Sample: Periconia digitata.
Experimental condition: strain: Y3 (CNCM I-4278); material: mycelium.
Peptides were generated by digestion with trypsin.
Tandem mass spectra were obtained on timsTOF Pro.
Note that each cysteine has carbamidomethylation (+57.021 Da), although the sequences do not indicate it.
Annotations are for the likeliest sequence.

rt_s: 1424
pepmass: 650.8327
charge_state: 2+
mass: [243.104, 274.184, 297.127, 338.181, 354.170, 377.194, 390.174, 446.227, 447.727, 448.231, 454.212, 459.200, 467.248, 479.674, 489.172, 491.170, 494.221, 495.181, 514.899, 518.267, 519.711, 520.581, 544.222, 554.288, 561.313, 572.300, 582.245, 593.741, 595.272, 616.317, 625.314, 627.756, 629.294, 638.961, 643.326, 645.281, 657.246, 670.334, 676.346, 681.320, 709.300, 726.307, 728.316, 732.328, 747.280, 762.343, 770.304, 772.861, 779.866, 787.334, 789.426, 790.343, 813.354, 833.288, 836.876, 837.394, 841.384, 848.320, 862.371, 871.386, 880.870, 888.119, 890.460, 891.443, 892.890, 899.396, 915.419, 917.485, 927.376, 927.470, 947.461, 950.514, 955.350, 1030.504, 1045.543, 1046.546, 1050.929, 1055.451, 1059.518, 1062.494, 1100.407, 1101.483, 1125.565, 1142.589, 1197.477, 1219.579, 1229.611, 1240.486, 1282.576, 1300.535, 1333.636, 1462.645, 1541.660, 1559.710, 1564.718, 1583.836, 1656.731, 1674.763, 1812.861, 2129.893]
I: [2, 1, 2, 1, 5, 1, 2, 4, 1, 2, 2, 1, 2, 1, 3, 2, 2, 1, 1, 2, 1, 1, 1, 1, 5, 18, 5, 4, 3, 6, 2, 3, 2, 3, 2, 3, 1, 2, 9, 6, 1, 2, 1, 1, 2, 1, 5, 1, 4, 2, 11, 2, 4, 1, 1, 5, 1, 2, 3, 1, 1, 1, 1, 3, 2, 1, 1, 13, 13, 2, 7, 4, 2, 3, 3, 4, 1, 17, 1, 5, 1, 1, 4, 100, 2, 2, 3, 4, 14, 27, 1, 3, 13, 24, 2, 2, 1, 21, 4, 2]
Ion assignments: 377.194 = y3, 448.231 = y4, 561.313 = y5, 676.346 = y6, 789.426 = y7, 917.485 = y8, 1045.543 = y9, 1142.589 = y10, 1229.611 = y11, 1125.565 = y10-NH3
Ranked matches:
1. ASPQQIDLAMAR (0.99)
Modified residues: none; Chemical formula: C54H93N17O18S; Calculated mass: 1299.6605 Da; Cleavages seen: 9 of 11; Species: Periconia digitata
Further peaks fit a co-eluting peptide: NMQDMVEDYR/2 at m/z 650.76, with 338.181 = y2, 489.172 = b4, 582.245 = y4, 681.320 = y5, 848.320 = b7, 927.376 = y7